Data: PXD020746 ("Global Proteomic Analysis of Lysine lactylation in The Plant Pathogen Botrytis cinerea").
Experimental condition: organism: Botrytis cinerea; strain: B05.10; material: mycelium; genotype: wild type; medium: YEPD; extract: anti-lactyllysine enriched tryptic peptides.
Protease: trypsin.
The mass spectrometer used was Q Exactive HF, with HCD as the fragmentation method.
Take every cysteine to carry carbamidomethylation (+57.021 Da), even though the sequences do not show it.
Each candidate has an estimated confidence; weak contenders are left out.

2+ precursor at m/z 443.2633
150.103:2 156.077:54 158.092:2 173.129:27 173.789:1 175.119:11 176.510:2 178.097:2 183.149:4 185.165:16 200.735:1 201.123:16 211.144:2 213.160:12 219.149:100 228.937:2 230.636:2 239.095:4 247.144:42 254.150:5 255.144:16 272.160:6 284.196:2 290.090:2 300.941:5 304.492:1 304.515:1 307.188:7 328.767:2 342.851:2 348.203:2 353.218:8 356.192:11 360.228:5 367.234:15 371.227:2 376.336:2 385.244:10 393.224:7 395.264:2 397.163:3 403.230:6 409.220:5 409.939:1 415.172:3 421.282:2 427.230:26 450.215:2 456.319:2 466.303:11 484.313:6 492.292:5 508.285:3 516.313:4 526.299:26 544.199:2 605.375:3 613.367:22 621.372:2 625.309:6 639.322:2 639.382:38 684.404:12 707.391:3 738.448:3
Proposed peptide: FVIVATVH (0.99)
Error: +0.1 ppm
Backbone bonds with an ion: 7 of 7
Neutral mass: 884.512 Da
Cleavage: one end was not made by the enzyme
Order taken from the database: none
Fragment annotation: y1 at 156.077, y2 at 255.144, y3 at 356.192, y4 at 427.230, y5 at 526.299, y6 at 639.382, y7 at 738.448, b2 at 247.144, b3 at 360.228, y4-18 at 409.220, y5-18 at 508.285, y6-18 at 621.372, b6-18 at 613.367, a2 at 219.149, int. TV-28 at 173.129, int. VI-28 at 185.165, int. TV at 201.123, int. VI at 213.160, int. VAT-18 at 254.150, int. VAT at 272.160, int. IVA at 284.196, int. VATV at 371.227, int. IVAT at 385.244